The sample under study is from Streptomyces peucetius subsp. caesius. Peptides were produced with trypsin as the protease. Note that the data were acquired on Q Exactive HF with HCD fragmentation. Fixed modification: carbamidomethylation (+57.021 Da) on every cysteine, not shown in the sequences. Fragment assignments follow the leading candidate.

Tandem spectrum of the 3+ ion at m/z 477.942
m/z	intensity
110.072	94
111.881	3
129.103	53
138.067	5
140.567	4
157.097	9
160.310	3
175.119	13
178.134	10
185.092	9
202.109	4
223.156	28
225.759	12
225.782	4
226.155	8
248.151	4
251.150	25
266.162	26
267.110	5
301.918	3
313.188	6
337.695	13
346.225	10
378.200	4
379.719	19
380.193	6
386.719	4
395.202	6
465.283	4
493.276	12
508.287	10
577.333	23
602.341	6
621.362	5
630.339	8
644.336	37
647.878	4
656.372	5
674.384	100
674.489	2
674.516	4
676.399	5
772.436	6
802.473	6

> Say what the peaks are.
immonium H at 110.07 | PS-CO internal at 157.10 | y1 at 175.12 | PS internal at 185.09 | a2 at 223.16 | KP internal at 226.16 | b2 at 251.15 | HK internal at 266.16 | EH internal at 267.11 | KPS internal at 313.19 | y6 2+ at 337.70 | b3-H2O at 346.23 | b6 2+ at 379.72 | LEH internal at 380.19 | EHK internal at 395.20 | a4 at 465.28 | b4 at 493.28 | LEHK internal at 508.29 | y5 at 577.33 | a5 at 602.34 | b5 at 630.34 | y11 2+ at 647.88 | y6-H2O at 656.37 | y6 at 674.38 | y7 at 802.47

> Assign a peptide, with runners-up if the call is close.
HLLEHKPSTLTR
Confidence: 0.99
Alternatives: none in contention

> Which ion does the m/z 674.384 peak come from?
The signal at m/z 674.384 corresponds to y6, namely the last 6 residues (PSTLTR), charge 1+.

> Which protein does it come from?
Large ribosomal subunit protein bL35 (rpmI, A0ABY6I2H5), residues 31 to 42.

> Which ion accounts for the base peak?
The peak at m/z 674.384 is y6: the last 6 residues (PSTLTR), charge 1+.

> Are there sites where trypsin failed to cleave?
None.